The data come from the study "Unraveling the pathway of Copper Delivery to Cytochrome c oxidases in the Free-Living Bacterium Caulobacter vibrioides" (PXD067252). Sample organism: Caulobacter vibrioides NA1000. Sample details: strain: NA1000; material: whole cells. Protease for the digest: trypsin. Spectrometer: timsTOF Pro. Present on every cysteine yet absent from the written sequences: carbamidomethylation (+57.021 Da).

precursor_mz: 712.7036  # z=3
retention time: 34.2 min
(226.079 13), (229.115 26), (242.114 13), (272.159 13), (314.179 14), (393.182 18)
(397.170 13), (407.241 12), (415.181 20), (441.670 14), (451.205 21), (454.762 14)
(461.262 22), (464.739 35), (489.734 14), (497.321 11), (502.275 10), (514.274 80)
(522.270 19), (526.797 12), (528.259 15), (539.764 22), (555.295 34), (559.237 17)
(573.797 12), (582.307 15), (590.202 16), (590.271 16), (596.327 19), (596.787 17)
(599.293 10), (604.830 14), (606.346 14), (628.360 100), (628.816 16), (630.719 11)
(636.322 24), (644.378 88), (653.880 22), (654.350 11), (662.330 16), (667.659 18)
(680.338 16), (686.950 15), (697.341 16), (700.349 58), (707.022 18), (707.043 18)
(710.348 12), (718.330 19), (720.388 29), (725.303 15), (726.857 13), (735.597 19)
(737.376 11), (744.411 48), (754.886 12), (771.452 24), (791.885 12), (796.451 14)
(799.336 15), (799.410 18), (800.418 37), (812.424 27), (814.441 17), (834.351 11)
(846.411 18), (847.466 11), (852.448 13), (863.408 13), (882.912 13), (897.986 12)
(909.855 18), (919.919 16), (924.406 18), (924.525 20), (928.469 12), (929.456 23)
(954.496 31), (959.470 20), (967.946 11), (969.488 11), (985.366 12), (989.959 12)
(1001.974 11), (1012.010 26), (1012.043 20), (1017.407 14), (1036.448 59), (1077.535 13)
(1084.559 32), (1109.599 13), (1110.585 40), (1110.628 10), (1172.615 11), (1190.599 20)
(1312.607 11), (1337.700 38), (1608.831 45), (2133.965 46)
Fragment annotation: 628.360 b6, 514.274 y5, 700.349 y6, 1337.700 b13, 464.739 y8^2, 555.295 b11^2, 1084.559 y10, 924.525 b9, 596.327 b12-NH3^2, 799.410 y7, 707.043 precursor-NH3^3, 697.341 y13-H2O^2, 662.330 y12-NH3^2, 796.451 b8, 604.830 b12^2, 1109.599 b11, 882.912 y17-NH3^2, 526.797 b10^2, 928.469 y8, 754.886 y14^2, 497.321 b5
Best candidate: RVVAAMPAQQGVEVWPQGGR
Conf.: strong
PTMs: none
Theoretical neutral mass: 2135.1058 Da
Share of listed intensity explained: 28%
Backbone bonds with an ion: 10 of 19
Species: Caulobacter vibrioides